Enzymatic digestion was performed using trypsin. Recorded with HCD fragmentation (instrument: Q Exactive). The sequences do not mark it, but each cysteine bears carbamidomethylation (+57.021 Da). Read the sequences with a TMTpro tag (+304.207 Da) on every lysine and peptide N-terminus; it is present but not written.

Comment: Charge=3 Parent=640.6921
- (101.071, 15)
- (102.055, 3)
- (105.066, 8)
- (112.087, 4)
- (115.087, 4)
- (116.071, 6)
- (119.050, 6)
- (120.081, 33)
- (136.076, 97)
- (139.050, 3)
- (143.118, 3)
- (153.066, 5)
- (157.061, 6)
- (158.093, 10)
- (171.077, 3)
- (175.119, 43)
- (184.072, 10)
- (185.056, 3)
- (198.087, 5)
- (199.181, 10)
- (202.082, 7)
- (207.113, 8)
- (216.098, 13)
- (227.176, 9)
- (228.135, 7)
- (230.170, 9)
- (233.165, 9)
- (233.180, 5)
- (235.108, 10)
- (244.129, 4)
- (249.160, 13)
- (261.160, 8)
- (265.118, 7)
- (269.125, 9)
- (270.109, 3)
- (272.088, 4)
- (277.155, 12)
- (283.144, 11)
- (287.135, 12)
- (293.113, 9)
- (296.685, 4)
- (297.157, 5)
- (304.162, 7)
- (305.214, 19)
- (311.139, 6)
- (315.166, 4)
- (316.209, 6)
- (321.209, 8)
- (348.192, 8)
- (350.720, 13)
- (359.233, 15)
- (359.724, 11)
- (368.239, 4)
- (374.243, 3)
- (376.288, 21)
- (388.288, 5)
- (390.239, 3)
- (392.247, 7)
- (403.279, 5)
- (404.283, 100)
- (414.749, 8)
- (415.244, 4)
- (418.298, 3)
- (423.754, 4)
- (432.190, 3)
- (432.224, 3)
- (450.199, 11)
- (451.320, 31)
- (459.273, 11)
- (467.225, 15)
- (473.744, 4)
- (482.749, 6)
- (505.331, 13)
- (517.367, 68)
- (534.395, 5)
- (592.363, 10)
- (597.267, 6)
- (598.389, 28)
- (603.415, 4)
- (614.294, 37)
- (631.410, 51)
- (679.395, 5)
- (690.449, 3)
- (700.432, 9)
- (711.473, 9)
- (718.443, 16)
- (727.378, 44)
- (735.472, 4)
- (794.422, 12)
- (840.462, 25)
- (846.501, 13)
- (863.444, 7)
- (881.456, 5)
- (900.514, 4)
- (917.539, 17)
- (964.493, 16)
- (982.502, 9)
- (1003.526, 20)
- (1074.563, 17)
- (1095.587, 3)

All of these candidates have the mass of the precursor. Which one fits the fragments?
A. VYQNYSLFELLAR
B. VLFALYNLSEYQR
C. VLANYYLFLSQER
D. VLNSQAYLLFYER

(D)
For the b and y ions, the match counts are 3 for A, 4 for B, 5 for C and 14 for D.

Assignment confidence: 99%
Fragment ions:
* 175.119 = y1
* 304.162 = y2
* 467.225 = y3
* 614.294 = y4
* 727.378 = y5
* 840.462 = y6
* 1003.526 = y7
* 1074.563 = y8
* 404.283 = b1
* 517.367 = b2
* 631.410 = b3
* 718.443 = b4
* 846.501 = b5
* 917.539 = b6
* 158.093 = y1-NH3
* 287.135 = y2-NH3
* 450.199 = y3-NH3
* 597.267 = y4-NH3
* 700.432 = b4-H2O
* 900.514 = b6-NH3
* 376.288 = a1
* 603.415 = a3
* 690.449 = a4
* 184.072 = internal-NS-H2O
* 198.087 = internal-SQ-H2O
* 199.181 = internal-LL-CO
* 202.082 = internal-NS
* 207.113 = internal-AY-CO
* 216.098 = internal-SQ
* 227.176 = internal-LL
* 228.135 = internal-LN
* 233.165 = internal-LF-CO
* 235.108 = internal-AY
* 249.160 = internal-YL-CO
* 261.160 = internal-LF
* 265.118 = internal-YE-CO
* 277.155 = internal-YL
* 283.144 = internal-FY-CO
* 293.113 = internal-YE
* 297.157 = internal-LNS-H2O
* 311.139 = internal-FY
* 315.166 = internal-LNS
* 348.192 = internal-AYL
* 374.243 = internal-LLF
* 390.239 = internal-YLL
* 101.071 = immonium Q
* 102.055 = immonium E
* 112.087 = immonium R-NH3
* 120.081 = immonium F
* 136.076 = immonium Y
* 305.214 = intact tag